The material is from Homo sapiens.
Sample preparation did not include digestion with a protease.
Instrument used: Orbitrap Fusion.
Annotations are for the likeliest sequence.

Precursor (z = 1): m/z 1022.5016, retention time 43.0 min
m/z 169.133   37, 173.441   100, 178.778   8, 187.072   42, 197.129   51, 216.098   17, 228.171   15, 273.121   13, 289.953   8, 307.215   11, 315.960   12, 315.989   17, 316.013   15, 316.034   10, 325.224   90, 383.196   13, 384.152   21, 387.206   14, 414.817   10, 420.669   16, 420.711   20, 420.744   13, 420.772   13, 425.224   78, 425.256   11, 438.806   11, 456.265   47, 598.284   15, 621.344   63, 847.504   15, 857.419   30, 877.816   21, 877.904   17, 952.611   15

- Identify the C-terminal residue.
  F (phenylalanine).

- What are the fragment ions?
  187.072 (b2), 325.224 (internal PVK), 384.152 (b4-18), 425.224 (y3), 456.265 (internal PVKM), 598.284 (b6), 621.344 (y5), 857.419 (b8)

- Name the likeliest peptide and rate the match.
  1. GESQPVKMF	98%

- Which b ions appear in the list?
  b2, b6 and b8.

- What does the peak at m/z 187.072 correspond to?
  Ion b2 is the peak at m/z 187.072: the first 2 residues (GE), charge 1+.

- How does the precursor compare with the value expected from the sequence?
  Using the theoretical m/z of 1022.4975, one obtains an error of +4.0 ppm.